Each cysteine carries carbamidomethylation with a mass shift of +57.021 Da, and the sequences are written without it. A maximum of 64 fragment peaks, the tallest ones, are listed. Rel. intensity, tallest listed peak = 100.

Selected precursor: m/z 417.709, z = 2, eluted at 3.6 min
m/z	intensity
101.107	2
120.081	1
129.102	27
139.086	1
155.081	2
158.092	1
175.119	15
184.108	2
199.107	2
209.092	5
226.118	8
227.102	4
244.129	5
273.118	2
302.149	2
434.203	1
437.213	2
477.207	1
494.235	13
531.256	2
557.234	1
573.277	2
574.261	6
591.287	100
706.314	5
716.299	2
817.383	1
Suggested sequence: KDPGFDR
Estimated confidence: near certain, 99%
Other contenders: -
Chemical formula: C36H55N11O12 | Theoretical neutral mass: 833.4032 Da | Matched intensity: 79% | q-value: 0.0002
What each peak is: a1 101.107; Imm-F 120.081; internal-PG 155.081; y1-NH3 158.092; y1 175.119; b2-H2O 226.118; b2-NH3 227.102; b2 244.129; y2-NH3 273.118; internal-PGF 302.149; y3 437.213; y4-NH3 477.207; y4 494.235; y5-H2O 573.277; y5-NH3 574.261; y5 591.287; y6 706.314

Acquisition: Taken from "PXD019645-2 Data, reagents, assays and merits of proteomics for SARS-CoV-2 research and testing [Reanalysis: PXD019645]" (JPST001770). enzyme=trypsin. The spectra were recorded on Orbitrap Fusion Lumos.